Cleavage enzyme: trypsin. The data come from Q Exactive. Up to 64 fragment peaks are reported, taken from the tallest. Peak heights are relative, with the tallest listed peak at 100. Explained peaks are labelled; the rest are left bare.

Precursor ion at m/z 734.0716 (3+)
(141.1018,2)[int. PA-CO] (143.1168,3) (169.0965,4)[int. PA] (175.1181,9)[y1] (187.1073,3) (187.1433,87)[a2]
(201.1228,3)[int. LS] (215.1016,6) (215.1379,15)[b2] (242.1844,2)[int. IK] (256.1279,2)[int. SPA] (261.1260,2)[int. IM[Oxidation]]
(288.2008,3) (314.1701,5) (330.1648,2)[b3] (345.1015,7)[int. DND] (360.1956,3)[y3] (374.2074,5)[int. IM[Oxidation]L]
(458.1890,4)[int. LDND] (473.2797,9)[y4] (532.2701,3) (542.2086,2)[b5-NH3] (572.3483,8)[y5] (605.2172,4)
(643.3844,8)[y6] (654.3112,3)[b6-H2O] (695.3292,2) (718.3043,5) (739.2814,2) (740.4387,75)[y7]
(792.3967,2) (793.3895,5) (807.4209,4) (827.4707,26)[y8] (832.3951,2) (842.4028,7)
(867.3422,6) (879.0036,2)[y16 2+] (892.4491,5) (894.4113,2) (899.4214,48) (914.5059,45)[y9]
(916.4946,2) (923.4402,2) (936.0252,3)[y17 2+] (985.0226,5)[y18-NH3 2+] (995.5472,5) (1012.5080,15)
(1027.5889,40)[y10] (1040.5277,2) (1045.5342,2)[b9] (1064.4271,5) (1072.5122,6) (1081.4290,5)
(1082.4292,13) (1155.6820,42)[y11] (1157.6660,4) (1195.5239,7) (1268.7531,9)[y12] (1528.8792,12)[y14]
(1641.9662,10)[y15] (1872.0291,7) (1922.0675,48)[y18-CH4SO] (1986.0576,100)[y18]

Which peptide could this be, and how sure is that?
- TLDNDIM[Oxidation]LIKLSSPAVINAR - 0.99

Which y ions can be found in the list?
y1, y3, y4, y5, y6, y7, y8, y9, y10, y11, y12, y14, y15, y16, y17 and y18.

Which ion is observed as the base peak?
The m/z 1986.0576 peak is y18, meaning the last 18 residues (DNDIMLIKLSSPAVINAR), charge 1+.

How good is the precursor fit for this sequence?
The calculated value is m/z 734.0717, and the resulting error is -0.2 ppm.